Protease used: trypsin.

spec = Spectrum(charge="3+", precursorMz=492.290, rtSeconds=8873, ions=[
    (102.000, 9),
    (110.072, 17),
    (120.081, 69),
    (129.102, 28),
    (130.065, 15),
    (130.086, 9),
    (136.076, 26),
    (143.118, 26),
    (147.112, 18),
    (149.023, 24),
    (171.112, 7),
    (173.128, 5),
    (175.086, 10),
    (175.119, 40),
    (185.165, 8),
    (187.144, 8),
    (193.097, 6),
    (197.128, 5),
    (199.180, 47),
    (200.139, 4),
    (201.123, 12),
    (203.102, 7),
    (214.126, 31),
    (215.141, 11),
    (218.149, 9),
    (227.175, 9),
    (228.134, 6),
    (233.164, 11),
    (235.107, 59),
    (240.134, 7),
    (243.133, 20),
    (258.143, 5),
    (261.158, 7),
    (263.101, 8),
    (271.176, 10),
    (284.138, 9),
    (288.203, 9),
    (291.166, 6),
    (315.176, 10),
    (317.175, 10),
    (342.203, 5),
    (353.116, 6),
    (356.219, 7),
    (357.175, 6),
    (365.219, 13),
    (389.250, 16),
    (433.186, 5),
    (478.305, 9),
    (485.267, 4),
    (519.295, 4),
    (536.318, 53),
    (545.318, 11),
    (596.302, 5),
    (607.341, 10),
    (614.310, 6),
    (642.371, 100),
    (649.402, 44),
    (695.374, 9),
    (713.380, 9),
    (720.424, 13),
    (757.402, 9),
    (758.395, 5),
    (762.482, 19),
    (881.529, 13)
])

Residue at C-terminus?
R, arginine.

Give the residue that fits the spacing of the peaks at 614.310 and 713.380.
Observed difference: 99.070. Matching residue: valine (V). Residue mass: 99.068.

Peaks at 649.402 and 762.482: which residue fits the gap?
A residue mass of 113.084, that of leucine or isoleucine (L/I), matches the observed gap of 113.080.

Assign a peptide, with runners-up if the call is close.
EKGGLEVLLFTIR
Assignment confidence: 0.90

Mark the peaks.
120.081 is imm. F, 143.118 is GL-CO internal, 171.112 is GL internal, 175.119 is y1, 199.180 is LL-CO internal, 227.175 is LL internal, 228.134 is GGL internal, 233.164 is LF-CO internal, 240.134 is b2-H2O, 243.133 is LE internal, 258.143 is b2, 261.158 is LF internal, 271.176 is y2-NH3, 288.203 is y2, 342.203 is LEV internal, 357.175 is GGLE internal, 389.250 is y3, 485.267 is b5, 519.295 is y4-NH3, 536.318 is y4, 596.302 is b6-H2O, 614.310 is b6, 642.371 is b12-NH3^2+, 649.402 is y5, 695.374 is b7-H2O, 713.380 is b7, 762.482 is y6